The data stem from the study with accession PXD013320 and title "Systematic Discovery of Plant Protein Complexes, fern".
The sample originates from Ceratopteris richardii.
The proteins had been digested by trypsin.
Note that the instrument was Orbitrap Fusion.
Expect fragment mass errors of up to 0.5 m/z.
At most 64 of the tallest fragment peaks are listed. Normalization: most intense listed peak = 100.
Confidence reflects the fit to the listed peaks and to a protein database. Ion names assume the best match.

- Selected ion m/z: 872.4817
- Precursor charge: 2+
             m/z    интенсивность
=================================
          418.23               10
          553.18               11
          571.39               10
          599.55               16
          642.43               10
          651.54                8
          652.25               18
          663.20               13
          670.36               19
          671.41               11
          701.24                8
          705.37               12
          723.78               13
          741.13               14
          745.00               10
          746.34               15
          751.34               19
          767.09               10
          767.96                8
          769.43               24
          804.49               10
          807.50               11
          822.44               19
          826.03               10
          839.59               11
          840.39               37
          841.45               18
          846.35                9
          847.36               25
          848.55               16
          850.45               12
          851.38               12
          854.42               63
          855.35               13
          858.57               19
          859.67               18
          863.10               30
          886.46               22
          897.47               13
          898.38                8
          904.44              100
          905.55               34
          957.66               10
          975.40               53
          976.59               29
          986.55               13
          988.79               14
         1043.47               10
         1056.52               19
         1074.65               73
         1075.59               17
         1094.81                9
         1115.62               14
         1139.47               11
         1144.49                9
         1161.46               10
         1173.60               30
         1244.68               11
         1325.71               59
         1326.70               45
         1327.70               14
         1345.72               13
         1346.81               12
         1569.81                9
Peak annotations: 904.44 [y8], 1074.65 [y10], 1325.71 [b14-H2O], 975.40 [y9], 1326.70 [b14-H2O iso1], 840.39 [b9], 905.55 [y8 iso1], 863.10 [precursor-H2O^2], 1173.60 [y11], 976.59 [y9 iso1], 847.36 [y7], 769.43 [b8], 886.46 [y8-H2O], 822.44 [b9-H2O], 1056.52 [y10-H2O], 670.36 [b7], 751.34 [b8-H2O], 841.45 [b9 iso1], 652.25 [b7-H2O], 1075.59 [y10 iso1], 848.55 [y7 iso1], 746.34 [y6], 1345.72 [y13], 897.47 [b10], 1346.81 [y13 iso1], 1244.68 [y12], 553.18 [b6-H2O], 671.41 [b7 iso1], 642.43 [a7], 571.39 [b6], 1569.81 [b16], 898.38 [b10 iso1]
Peptide matches:
- VEGLTAVVAGTDTEILR 99%
Mods: none; Theoretical neutral mass: 1742.9414 Da; Share of listed intensity explained: 66%; Bond coverage: 9 of 16; Protein: ABC transporter domain-containing protein (KP509_39G010600, A0A8T2PY18); Protein positions: 65-81; Protein's organism: Ceratopteris richardii; Observed mass: 1742.949 Da